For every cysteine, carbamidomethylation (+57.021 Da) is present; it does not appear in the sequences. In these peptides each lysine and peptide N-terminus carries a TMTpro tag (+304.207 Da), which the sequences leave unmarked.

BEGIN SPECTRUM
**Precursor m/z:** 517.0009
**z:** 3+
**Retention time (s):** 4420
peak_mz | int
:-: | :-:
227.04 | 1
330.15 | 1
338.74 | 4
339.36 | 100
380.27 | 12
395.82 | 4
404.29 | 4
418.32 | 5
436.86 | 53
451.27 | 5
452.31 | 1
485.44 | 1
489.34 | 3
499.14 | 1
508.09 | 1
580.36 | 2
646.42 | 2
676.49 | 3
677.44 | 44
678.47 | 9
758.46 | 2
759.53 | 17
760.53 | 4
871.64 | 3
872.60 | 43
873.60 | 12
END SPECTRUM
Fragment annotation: 339.36: y3++, 380.27: b4++, 395.82: y4++, 404.29: b1, 436.86: b5++, 451.27: y1, 452.31: y1 isotope, 489.34: a2, 580.36: y2, 646.42: b3, 677.44: y3, 678.47: y3 isotope, 759.53: b4, 760.53: b4 isotope, 872.60: b5, 873.60: b5 isotope
Candidates, best first:
#1 VIELLPEK, probability 99%
Formula: C60[13C]14H127N11[15N]4O19
Theoretical neutral mass: 1547.9784 Da
Precursor mass error: +1.6 ppm
Protein match: Rab3 GTPase-activating protein non-catalytic subunit (RAB3GAP2, Q9H2M9)
Order taken from the database: I2-E3

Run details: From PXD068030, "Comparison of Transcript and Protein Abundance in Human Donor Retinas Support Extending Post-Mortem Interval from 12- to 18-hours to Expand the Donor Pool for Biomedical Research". Organism(s): Homo sapiens. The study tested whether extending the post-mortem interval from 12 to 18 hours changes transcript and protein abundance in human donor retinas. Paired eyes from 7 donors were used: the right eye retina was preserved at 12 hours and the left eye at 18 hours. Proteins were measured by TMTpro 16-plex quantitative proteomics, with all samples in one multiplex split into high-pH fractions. Sample details: material: retina (macular punch inferior to fovea); mixed in multiplex: post-mortem interval 12 h and 18 h, 7 donors; fraction: high pH fraction 30% acetonitrile. Digestion enzyme: trypsin. The spectra come from Orbitrap Eclipse, and fragmentation was by CID. MS2 resolution: low (0.5 m/z tolerance).